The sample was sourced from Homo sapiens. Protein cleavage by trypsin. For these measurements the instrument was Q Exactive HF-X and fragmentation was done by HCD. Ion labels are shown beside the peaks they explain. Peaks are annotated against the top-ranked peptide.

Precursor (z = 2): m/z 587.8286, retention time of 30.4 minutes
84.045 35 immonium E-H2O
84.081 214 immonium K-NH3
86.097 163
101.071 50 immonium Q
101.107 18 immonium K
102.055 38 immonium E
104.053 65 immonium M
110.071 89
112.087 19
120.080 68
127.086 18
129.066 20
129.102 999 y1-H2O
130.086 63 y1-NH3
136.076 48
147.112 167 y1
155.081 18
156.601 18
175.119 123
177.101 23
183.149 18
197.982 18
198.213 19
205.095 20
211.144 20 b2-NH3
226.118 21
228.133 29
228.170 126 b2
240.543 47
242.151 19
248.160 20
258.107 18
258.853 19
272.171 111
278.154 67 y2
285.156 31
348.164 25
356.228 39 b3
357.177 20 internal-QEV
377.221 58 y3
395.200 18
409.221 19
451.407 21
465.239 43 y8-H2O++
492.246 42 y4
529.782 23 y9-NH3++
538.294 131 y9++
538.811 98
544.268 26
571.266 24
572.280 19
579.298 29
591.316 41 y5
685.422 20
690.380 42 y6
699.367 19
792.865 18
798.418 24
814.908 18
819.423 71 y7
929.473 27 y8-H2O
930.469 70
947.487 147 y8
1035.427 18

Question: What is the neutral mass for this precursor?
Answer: 1173.643 Da [(m/z − 1.00728) × 2].

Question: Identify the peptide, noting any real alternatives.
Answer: VKQEVVDVMK
Chance of being right: 99%
Could also be: none

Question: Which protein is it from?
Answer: Golgin subfamily A member 4 (GOLGA4, Q13439), residues 462 to 471.

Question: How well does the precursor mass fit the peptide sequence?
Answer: Using the theoretical m/z of 587.8286, one obtains an error of -0.1 ppm.